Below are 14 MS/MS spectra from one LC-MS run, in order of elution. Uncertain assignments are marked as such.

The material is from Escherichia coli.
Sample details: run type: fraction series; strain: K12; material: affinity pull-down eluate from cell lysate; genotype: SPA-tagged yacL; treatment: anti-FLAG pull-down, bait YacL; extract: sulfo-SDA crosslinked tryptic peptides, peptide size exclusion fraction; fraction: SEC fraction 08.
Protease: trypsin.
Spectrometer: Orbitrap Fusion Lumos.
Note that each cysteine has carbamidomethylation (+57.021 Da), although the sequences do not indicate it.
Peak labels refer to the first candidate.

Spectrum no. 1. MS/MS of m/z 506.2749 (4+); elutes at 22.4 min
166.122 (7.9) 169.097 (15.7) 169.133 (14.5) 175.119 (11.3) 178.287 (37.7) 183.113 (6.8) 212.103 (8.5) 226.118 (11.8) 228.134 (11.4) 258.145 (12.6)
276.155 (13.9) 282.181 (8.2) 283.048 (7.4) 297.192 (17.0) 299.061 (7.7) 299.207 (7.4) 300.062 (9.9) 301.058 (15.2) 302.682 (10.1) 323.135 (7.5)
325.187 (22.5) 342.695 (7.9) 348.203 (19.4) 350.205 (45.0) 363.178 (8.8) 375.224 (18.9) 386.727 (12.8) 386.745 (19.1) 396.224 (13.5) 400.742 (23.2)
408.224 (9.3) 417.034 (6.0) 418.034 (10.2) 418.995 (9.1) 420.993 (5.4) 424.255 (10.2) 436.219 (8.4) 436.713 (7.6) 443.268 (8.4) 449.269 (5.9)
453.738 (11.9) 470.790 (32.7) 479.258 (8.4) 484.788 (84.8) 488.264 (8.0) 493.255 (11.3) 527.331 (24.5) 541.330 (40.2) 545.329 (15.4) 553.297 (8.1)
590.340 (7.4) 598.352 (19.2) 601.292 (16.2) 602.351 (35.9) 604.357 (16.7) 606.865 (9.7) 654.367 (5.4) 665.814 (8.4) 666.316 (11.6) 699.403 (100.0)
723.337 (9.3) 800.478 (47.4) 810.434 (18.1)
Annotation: nothing assigned
Ranking: unassigned

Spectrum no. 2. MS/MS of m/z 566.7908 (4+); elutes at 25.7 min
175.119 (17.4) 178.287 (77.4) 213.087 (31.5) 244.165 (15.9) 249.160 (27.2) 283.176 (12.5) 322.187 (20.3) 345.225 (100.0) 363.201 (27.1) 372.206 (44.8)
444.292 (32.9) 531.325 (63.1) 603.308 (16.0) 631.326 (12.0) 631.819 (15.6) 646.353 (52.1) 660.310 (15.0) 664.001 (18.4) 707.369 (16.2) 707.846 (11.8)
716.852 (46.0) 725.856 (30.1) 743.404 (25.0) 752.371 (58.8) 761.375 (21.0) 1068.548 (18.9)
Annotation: 345.225 (y3), 531.325 (y5), 752.371 (b15-H2O 2+), 646.353 (y6), 716.852 (b14-H2O 2+), 372.206 (y7 2+), 444.292 (y4), 213.087 (PD internal), 725.856 (b14 2+), 363.201 (y7-H2O 2+), 743.404 (y7), 761.375 (b15 2+), 322.187 (b3), 1068.548 (b10), 175.119 (y1), 603.308 (b11 2+), 631.819 (b12 2+)
Ranking: {"LAHGNGEYLIHGTSAPDSVGLR": "99%"}
Precursor mass error: -0.2 ppm
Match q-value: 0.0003
From protein: Probable L,D-transpeptidase YnhG (ynhG, P76193)

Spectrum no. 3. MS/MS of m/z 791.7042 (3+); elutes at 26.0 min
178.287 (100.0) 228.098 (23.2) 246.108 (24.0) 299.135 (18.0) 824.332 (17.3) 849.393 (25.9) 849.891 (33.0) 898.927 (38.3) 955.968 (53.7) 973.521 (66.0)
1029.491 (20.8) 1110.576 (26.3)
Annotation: 973.521 (y9), 898.927 (y16 2+), 849.891 (y15 2+ isotope), 1110.576 (y10), 849.393 (y15 2+), 246.108 (b3), 228.098 (b3-H2O), 299.135 (b4-H2O)
Ranking: {"SGTAM(+15.99)LVDDYGHHPTEVDATIK": "60%"}

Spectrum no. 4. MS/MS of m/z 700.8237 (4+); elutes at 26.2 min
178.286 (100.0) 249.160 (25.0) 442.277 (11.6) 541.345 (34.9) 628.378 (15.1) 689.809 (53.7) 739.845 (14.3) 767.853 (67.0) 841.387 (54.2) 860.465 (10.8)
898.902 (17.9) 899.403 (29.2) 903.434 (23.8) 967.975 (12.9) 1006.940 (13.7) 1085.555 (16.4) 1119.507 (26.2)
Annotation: 767.853 (y13 2+), 841.387 (y14 2+), 689.809 (y11 2+), 541.345 (b5), 899.403 (y15 2+ isotope), 1119.507 (b10), 903.434 (b8), 898.902 (y15 2+), 628.378 (b6), 1006.940 (y17 2+), 442.277 (b4)
Ranking: {"VRSVVSCDTDFGVCAHCYGRDLAR": "90%"}
Precursor mass error: +0.6 ppm
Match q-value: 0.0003
From protein: DNA-directed RNA polymerase subunit beta' (rpoC, P0A8T8)

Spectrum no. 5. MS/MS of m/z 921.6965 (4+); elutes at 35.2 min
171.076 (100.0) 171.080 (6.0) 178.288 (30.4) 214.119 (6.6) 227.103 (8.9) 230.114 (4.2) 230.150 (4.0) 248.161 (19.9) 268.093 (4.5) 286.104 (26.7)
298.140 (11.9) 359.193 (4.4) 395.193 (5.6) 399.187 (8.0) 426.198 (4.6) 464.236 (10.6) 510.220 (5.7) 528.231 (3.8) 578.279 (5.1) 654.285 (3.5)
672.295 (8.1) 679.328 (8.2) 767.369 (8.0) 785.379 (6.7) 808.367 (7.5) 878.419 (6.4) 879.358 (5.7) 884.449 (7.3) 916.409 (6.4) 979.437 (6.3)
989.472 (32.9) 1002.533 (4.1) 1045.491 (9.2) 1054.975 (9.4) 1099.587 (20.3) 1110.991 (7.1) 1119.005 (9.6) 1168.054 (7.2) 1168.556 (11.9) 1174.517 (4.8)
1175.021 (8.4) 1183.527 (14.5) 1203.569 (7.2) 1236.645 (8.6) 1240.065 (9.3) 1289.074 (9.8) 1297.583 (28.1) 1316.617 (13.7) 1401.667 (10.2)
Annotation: 989.472 (y17 2+), 1099.587 (y10), 1316.617 (y24 2+), 1168.556 (y21 2+ isotope), 298.140 (APE internal), 1236.645 (y11), 672.295 (b7), 767.369 (y13 2+), 884.449 (b9), 1168.054 (y21 2+), 1203.569 (y22 2+), 785.379 (b8), 395.193 (PAPE internal), 426.198 (QPAE internal), 230.114 (ATG internal), 1002.533 (y9), 654.285 (b7-H2O)
Ranking: {"QATGADQLVPAPEAGATQPAEFHCHPSNTINALNR": "90%"}
Precursor mass error: +0.6 ppm
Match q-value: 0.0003
From protein: Low-affinity inorganic phosphate transporter PitA (pitA, P0AFJ9)

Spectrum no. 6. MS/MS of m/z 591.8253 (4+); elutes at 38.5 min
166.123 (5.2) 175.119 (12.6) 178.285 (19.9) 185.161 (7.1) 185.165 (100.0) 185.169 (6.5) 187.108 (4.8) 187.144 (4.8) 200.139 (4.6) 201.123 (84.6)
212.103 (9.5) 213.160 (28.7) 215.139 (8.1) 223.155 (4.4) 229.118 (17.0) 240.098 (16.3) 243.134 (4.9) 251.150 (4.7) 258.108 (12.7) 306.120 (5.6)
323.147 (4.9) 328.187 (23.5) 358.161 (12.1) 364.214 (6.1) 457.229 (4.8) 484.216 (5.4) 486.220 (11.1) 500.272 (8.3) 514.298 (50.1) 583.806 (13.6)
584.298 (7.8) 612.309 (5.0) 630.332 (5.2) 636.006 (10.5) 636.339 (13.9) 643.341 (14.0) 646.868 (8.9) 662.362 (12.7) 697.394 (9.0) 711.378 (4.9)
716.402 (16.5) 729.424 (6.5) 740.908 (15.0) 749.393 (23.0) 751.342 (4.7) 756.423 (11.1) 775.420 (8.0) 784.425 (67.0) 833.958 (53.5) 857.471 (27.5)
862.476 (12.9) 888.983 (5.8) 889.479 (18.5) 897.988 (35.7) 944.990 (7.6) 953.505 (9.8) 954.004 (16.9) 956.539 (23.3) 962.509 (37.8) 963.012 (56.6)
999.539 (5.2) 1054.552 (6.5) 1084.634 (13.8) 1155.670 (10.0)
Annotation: 185.165 (a2), 201.123 (VT internal), 784.425 (y14 2+), 963.012 (y17 2+ isotope), 833.958 (y15 2+), 514.298 (y4), 962.509 (y17 2+), 897.988 (y16 2+), 213.160 (b2), 857.471 (y7), 328.187 (b3), 956.539 (y8), 889.479 (y16-NH3 2+), 229.118 (DI internal), 954.004 (y17-NH3 2+), 240.098 (EQ-H2O internal), 740.908 (y13 2+), 643.341 (y5), 1084.634 (y9), 258.108 (EQ internal), 175.119 (y1), 358.161 (DIE internal), 486.220 (DIEQ internal), 756.423 (y6), 1155.670 (y10), 697.394 (y12 2+), 646.868 (y11 2+), 215.139 (TL internal), 775.420 (y14-H2O 2+), 888.983 (y16-H2O 2+), 243.134 (IE internal), 187.144 (TL-CO internal), 457.229 (VDIE internal), 187.108 (VS internal), 200.139 (AK internal)
Ranking: {"LVDIEQVSSTHAKVTLEPLER": "99%"}
Precursor mass error: +1.0 ppm
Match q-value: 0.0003
From protein: DNA-directed RNA polymerase subunit alpha (rpoA, P0A7Z6)

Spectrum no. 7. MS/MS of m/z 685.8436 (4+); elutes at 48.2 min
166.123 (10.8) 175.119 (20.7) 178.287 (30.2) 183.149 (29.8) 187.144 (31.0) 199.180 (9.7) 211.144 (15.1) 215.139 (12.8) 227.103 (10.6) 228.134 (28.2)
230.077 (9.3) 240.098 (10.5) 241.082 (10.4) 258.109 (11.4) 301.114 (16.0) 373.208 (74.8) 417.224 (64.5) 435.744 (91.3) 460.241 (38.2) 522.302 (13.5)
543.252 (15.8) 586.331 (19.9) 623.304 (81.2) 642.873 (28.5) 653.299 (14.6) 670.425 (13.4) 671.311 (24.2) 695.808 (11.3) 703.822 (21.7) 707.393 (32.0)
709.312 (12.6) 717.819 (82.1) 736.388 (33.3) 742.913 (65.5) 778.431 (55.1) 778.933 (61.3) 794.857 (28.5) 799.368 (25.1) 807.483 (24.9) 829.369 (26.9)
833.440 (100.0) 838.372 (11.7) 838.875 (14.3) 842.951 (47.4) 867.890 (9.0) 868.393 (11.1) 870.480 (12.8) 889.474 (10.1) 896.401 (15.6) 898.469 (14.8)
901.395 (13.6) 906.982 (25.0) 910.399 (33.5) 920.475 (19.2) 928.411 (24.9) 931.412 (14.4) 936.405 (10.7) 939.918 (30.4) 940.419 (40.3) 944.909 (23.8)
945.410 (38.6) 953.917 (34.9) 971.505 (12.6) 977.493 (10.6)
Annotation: 742.913 (y14 2+), 778.933 (y15 2+ isotope), 778.431 (y15 2+), 842.951 (y16 2+), 910.399 (b7-H2O), 707.393 (y13 2+), 642.873 (y12 2+), 799.368 (b6), 906.982 (y17 2+), 928.411 (b7), 671.311 (b5), 175.119 (y1), 586.331 (y11 2+), 543.252 (b4), 898.469 (y17-NH3 2+), 653.299 (b5-H2O), 522.302 (y10 2+), 971.505 (y18 2+), 258.109 (AEG internal), 240.098 (AEG-H2O internal)
Ranking: {"ERQEQQEQEAAELQAVTAIAEGRR": "95%"}
Precursor mass error: -3.0 ppm
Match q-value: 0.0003
From protein: DNA-directed RNA polymerase subunit omega (rpoZ, P0A802)

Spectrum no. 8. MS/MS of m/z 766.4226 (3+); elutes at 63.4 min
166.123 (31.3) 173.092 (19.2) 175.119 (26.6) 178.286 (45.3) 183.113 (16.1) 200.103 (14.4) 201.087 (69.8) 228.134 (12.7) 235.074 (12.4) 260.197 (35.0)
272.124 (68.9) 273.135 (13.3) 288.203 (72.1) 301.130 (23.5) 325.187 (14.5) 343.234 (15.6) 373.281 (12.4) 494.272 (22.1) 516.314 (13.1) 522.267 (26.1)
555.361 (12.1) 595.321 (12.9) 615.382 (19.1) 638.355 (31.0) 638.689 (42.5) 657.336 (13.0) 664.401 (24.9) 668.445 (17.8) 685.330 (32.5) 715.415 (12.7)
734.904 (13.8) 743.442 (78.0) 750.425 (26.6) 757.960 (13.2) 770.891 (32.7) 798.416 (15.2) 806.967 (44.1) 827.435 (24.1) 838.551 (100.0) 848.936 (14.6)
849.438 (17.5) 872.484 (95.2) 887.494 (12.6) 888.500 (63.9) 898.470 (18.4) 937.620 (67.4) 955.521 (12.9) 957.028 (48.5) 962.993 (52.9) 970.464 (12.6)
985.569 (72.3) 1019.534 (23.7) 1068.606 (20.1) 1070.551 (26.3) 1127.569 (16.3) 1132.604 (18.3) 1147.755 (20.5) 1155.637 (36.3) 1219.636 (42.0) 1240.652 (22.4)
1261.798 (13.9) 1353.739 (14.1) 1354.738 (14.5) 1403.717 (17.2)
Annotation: 201.087 (b2), 272.124 (b3), 888.500 (y15 2+), 962.993 (b17 2+), 957.028 (y16 2+), 806.967 (y14 2+), 260.197 (y2), 685.330 (b6), 750.425 (y13 2+), 522.267 (b5), 664.401 (y11 2+), 1019.534 (b18 2+), 494.272 (a5), 173.092 (a2), 898.470 (b16 2+), 849.438 (b15 2+ isotope), 798.416 (b7), 848.936 (b15 2+), 657.336 (a6), 970.464 (b9), 373.281 (y3)
Ranking: {"AEAIHYIGDLVQRTEVELLK": "99%"}
Precursor mass error: +1.4 ppm
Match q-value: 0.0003
From protein: DNA-directed RNA polymerase subunit alpha (rpoA, P0A7Z6)

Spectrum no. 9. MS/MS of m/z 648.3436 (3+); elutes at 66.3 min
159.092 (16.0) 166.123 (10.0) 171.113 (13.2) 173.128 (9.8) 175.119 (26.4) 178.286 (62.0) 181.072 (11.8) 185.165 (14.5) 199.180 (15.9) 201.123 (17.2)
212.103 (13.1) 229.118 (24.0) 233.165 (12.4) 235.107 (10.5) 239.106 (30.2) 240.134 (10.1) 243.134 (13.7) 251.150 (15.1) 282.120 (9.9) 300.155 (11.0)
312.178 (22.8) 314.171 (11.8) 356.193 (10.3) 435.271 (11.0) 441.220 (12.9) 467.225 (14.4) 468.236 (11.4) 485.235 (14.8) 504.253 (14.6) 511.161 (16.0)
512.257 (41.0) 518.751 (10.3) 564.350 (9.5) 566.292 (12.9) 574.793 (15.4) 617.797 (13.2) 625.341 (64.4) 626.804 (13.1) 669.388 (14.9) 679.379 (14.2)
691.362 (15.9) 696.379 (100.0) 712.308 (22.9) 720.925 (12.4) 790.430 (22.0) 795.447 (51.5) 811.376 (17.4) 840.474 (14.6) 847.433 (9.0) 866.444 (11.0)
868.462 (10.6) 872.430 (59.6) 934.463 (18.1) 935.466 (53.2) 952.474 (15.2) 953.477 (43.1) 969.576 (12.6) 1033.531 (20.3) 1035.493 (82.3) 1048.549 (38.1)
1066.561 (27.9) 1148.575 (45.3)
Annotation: 696.379 (y6), 1035.493 (b8), 625.341 (y5), 872.430 (b7), 795.447 (y7), 1148.575 (b9), 512.257 (y4), 175.119 (y1), 312.178 (y2), 574.793 (b9 2+), 441.220 (y3), 314.171 (LAE internal)
Ranking: {"MNIRDLEYLVALAEHR": "99%"}
Precursor mass error: -0.3 ppm
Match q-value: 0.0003
From protein: Hydrogen peroxide-inducible genes activator (oxyR, P0ACQ6)

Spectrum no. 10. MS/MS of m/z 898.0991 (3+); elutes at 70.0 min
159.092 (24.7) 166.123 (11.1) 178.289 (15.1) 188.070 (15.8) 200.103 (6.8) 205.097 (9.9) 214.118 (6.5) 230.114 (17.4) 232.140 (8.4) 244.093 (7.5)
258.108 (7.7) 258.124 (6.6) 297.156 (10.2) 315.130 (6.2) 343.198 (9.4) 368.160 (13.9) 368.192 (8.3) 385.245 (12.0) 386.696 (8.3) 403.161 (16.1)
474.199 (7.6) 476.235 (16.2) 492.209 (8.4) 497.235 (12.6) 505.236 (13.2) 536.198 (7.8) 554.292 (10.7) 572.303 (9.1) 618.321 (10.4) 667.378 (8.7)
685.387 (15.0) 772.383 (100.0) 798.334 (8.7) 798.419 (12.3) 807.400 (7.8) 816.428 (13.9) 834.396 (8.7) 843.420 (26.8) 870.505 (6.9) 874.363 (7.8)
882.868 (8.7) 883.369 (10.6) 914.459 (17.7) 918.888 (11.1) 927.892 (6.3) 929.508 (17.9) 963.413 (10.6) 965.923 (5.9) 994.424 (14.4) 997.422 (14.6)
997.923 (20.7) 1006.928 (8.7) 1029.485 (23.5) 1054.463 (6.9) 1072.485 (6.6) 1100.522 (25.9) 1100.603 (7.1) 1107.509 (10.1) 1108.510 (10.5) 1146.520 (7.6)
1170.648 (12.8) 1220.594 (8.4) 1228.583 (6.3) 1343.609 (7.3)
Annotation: 772.383 (y7), 843.420 (y8), 1100.522 (y11), 1029.485 (y10), 929.508 (b9), 914.459 (y9), 230.114 (b2), 476.235 (y4), 685.387 (b7), 816.428 (b8), 497.235 (PAQAE internal), 798.419 (b8-H2O), 554.292 (b6-H2O), 297.156 (PAQ internal), 343.198 (TGAL internal), 572.303 (b6), 667.378 (b7-H2O), 386.696 (y7 2+), 368.192 (APAQ internal), 258.108 (AAD internal), 244.093 (ADG internal), 1343.609 (y14), 200.103 (AQ internal), 1228.583 (y13), 315.130 (ADGA internal)
Ranking: {"TQTGALIMIFDSADGAADAAPAQAEEK": "99%"}
Precursor mass error: +2.1 ppm
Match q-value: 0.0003
From protein: Dihydrolipoyllysine-residue acetyltransferase component of pyruvate dehydrogenase complex (aceF, P06959)

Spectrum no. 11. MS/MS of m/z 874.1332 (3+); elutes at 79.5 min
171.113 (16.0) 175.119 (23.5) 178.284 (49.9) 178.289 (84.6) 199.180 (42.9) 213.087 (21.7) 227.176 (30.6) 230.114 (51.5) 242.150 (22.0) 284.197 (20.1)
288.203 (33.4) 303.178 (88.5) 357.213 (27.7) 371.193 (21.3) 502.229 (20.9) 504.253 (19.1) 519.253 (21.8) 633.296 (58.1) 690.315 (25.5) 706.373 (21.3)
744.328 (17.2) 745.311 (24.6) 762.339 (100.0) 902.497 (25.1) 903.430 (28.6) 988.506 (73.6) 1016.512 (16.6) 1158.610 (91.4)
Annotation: 762.339 (y6), 1158.610 (y10), 303.178 (y2), 988.506 (y8), 633.296 (y5), 199.180 (a2), 227.176 (b2), 357.213 (LSGV internal), 902.497 (b9), 745.311 (y6-NH3), 175.119 (y1), 519.253 (y4), 502.229 (y4-NH3), 284.197 (IGL internal), 744.328 (y6-H2O), 171.113 (IG internal)
Ranking: {"ILSGVFEGVTTGTSIGLLIENTDQR": "90%"}
Precursor mass error: +0.8 ppm
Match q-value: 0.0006
From protein: Chorismate synthase (aroC, P63610)

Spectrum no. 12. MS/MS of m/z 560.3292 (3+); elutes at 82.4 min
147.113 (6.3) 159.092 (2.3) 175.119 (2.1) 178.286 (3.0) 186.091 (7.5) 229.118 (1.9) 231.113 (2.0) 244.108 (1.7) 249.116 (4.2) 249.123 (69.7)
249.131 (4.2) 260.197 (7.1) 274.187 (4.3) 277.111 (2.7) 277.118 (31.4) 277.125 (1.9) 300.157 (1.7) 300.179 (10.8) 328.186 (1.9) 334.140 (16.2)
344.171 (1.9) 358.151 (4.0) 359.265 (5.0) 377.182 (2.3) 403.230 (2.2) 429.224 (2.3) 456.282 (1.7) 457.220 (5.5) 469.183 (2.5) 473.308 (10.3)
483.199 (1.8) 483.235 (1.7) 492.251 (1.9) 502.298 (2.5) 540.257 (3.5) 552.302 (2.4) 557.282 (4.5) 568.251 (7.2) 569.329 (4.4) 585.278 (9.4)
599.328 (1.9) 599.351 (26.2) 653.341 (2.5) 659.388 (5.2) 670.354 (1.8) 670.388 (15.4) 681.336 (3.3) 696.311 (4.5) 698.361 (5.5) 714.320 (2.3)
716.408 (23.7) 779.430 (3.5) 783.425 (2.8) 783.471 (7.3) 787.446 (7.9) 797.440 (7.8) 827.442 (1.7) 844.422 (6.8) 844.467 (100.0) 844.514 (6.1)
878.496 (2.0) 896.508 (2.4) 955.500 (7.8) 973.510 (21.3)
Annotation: 599.351 (y5), 670.388 (y6), 300.179 (y5 2+), 797.440 (b7), 783.471 (y7), 569.329 (b5), 274.187 (y2), 779.430 (b7-H2O), 502.298 (y4), 896.508 (b8), 552.302 (b5-NH3), 403.230 (y3), 175.119 (y1), 878.496 (b8-H2O)
Ranking: {"QILDVLDVIAPVEVR": "99%"}
Precursor mass error: -0.4 ppm
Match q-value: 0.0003
From protein: Uncharacterized protein YecJ (yecJ, P0AD10)

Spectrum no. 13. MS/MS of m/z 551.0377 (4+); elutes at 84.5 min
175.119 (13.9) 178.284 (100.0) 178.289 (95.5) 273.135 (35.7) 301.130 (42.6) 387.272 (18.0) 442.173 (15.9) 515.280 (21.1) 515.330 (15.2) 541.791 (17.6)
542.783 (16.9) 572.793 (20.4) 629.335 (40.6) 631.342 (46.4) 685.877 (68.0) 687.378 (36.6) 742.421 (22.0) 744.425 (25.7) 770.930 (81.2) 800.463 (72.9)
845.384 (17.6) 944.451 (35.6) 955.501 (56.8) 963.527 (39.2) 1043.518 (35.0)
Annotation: 955.501 (y8-NH3), 631.342 (y5), 944.451 (b8), 1043.518 (b9), 744.425 (y6), 387.272 (y3), 845.384 (b7), 175.119 (y1)
Ranking: {"MVEREEAVVWDILDEVIR": "90%"}
Precursor mass error: +0.9 ppm
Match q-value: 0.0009
From protein: DNA-directed RNA polymerase subunit beta' (rpoC, P0A8T8)

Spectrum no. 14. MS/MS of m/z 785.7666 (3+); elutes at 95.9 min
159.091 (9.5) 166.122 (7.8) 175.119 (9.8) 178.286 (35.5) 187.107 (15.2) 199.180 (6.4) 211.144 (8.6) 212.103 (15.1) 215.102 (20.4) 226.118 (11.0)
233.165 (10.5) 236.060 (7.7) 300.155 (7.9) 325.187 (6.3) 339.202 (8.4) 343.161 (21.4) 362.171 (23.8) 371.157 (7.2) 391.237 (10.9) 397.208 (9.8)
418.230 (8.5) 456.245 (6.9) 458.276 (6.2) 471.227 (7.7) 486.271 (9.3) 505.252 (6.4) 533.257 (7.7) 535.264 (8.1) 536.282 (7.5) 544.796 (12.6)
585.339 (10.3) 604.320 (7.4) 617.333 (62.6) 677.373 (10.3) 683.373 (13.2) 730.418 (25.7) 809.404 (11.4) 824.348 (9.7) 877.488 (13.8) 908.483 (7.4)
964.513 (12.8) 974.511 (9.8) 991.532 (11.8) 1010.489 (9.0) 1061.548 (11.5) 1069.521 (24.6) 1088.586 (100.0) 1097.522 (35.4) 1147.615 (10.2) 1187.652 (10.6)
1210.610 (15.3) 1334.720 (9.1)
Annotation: 1088.586 (y9), 343.161 (b3), 215.102 (b2), 187.107 (a2), 877.488 (y7), 683.373 (b6), 544.796 (y9 2+), 991.532 (y8), 226.118 (PGA internal), 1187.652 (y10), 585.339 (PGALFV internal), 677.373 (y5), 974.511 (y8-NH3), 175.119 (y1), 486.271 (PGALF internal), 1334.720 (y11), 339.202 (LPGA internal), 536.282 (y9-NH3 2+), 908.483 (b9), 456.245 (b4), 325.187 (NLP internal)
Ranking: {"DVQINLPGALFVPNSLLNQFR": "99%"}
Precursor mass error: +1.4 ppm
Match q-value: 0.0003
From protein: 23S rRNA 5-hydroxycytidine C2501 synthase (rlhA, P76104)